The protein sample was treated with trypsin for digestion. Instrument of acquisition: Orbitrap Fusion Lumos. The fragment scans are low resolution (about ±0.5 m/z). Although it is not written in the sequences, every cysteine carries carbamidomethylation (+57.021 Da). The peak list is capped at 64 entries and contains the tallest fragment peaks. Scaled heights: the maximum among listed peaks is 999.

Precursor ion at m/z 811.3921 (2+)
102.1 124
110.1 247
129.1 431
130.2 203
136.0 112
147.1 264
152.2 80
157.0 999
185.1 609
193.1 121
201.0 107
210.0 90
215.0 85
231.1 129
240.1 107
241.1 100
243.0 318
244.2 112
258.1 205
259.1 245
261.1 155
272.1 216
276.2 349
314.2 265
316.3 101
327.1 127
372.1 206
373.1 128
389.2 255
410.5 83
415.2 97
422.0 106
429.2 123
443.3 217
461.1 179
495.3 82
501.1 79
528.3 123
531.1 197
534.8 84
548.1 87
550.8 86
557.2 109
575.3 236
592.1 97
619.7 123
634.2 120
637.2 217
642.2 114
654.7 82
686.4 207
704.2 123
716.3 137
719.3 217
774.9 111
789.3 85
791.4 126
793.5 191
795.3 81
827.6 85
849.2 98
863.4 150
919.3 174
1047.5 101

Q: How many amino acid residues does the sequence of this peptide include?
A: The peptide is 13 residues long.

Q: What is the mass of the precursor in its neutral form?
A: The neutral mass is 1620.770 Da, from (m/z − 1.00728) × 2.

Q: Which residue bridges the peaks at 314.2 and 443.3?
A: The spacing comes out at 129.1. That corresponds to glutamate (E), residue mass 129.0.

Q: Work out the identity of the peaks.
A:
y1 147.1
y2 276.2
y3 389.2
y4 575.3
y5 704.2
y7 919.3
b2 185.1
b3 314.2
b4 443.3
b9 1047.5
y1-H2O 129.1
y2-H2O 258.1
y2-NH3 259.1
y5-H2O 686.4
a2 157.0
a4 415.2

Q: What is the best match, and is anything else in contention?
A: ALEEMESKEWLEK (confidence 99%)

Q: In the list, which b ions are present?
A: b2, b3, b4 and b9.

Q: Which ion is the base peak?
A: m/z 157.0 is a2: the first 2 residues (AL), charge 1+, minus CO.